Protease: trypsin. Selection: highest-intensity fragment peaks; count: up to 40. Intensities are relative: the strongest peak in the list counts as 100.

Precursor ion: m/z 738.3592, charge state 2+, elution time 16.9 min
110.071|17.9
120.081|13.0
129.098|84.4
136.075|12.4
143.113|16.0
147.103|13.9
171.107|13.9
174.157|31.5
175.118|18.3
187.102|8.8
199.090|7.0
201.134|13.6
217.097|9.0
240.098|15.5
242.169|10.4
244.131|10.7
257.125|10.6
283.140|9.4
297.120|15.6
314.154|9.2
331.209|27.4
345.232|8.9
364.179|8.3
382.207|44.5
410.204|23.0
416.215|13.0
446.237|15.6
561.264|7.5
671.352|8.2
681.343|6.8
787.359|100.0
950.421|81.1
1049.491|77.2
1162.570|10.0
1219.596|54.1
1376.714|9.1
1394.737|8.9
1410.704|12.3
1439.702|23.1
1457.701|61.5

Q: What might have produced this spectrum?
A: QQGIVYPEDDGVR
Assignment confidence: very high

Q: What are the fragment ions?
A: imm Y (136.08), y1 (175.12), b2-17 (240.10), b2 (257.13), b3-17 (297.12), y3 (331.21), b4-17 (410.20), y4 (446.24), y5 (561.26), b6-18 (671.35), y7 (787.36), y8 (950.42), y9 (1049.49), y10 (1162.57), y11 (1219.60)

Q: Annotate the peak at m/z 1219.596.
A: At m/z 1219.596 the ion is y11, which denotes the last 11 residues (GIVYPEDDGVR), charge 1+.

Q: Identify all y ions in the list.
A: y1, y3, y4, y5, y7, y8, y9, y10 and y11.

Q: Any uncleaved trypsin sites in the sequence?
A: It has none.